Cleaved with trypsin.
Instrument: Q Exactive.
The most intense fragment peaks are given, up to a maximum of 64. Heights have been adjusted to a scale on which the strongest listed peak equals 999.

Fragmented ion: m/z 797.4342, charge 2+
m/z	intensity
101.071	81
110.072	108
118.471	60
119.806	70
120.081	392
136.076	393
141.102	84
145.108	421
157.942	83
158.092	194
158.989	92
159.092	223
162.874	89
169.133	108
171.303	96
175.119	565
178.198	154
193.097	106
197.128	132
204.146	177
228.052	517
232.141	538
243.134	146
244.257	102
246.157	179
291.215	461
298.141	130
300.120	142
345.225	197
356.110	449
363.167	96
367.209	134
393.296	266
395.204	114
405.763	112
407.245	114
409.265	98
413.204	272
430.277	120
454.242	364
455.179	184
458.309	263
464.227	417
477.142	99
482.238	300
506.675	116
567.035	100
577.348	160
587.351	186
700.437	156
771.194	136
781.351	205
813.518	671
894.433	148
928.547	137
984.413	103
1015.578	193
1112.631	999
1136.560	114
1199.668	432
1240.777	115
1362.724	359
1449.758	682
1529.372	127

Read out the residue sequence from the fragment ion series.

The precursor appears at m/z 797.4342 with charge 2+; its neutral mass is 1592.854 Da.

y series, C-terminal residue first, counted from water plus a proton (19.018):
y1 175.119: +156.101 = R
y2 246.157: +71.038 = A
y3 345.225: +99.068 = V
y4 458.309: +113.084 = L/I
y5 587.351: +129.042 = E
y6 700.437: +113.086 = L/I
y7 813.518: +113.081 = L/I
y8 928.547: +115.029 = D
y9 1015.578: +87.031 = S
y10 1112.631: +97.053 = P
y11 1199.668: +87.037 = S
y12 1362.724: +163.056 = Y
Subtract the last y ion from the whole peptide (MH+): 231.14 = S with the terminal +144.10

b ladder (N-terminus first), start = proton (1.007):
b1 232.141: +231.134 = S with the terminal +144.10
b2 395.204: +163.063 = Y
b3 482.238: +87.034 = S
b ion 781.351: +299.113 = a gap, left open
b ion 894.433: +113.082 = L/I
b ion 1136.560: +242.127 = perhaps E + L/I (order unknown)

The match is [iTRAQ4plex]-SYSPSDLIELVAR (calculated mass 1592.853 Da). The masses do not tell L from I, so that choice is not read from the ladders.

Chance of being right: 99%
Interpreted peaks:
ion	m/z
immonium Y	136.076
whole tag	145.108
y1-NH3	158.092
y1	175.119
a1	204.146
b1	232.141
int. IE	243.134
y2	246.157
int. PSD	300.120
y3	345.225
a2	367.209
b2	395.204
int. PSDL	413.204
a3	454.242
y4	458.309
b3-H2O	464.227
b3	482.238
y5	587.351
y6	700.437
b6	781.351
y7	813.518
b7	894.433
y8	928.547
y9	1015.578
y10	1112.631
b9	1136.560
y11	1199.668
y12	1362.724